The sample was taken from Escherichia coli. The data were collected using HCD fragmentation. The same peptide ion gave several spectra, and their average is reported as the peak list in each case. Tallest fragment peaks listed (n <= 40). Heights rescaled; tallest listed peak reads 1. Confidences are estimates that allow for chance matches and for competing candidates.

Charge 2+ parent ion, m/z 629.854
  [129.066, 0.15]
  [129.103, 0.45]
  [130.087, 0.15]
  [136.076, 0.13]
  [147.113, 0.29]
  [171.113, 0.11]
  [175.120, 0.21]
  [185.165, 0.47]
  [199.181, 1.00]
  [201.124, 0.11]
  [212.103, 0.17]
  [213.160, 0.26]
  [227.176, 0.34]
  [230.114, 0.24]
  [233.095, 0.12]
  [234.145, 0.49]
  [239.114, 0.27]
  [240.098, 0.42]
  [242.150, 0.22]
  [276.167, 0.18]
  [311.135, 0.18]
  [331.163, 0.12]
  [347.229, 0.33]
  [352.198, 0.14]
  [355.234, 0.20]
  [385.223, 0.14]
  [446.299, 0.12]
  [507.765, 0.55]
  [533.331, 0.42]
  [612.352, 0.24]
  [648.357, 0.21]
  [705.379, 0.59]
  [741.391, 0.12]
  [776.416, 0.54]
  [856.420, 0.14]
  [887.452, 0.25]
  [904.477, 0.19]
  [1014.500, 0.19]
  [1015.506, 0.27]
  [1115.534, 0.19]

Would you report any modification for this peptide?
Yes, this peptide has deamidation on N7.

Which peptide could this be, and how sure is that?
1. IIQQAGN[+0.9840]SVLSK (99%)

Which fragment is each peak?
199.181 -> a2, 705.379 -> y7, 507.765 -> y10-H2O 2+, 776.416 -> y8, 234.145 -> y2, 185.165 -> internal-VL-CO, 129.103 -> y1-H2O, 533.331 -> y5, 227.176 -> b2, 347.229 -> y3, 147.113 -> y1, 1015.506 -> y10-NH3, 213.160 -> internal-VL, 887.452 -> y9-NH3, 242.150 -> internal-IQ, 648.357 -> y6, 355.234 -> b3, 904.477 -> y9, 129.066 -> internal-AG, 130.087 -> y1-NH3, 446.299 -> y4, 201.124 -> internal-LS

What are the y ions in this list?
y1, y2, y3, y4, y5, y6, y7, y8 and y9.

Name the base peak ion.
The signal at m/z 199.181 corresponds to a2, namely the first 2 residues (II), charge 1+, minus CO.

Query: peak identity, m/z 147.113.
Peak at m/z 147.113, assigned y1: the last residue (K), charge 1+.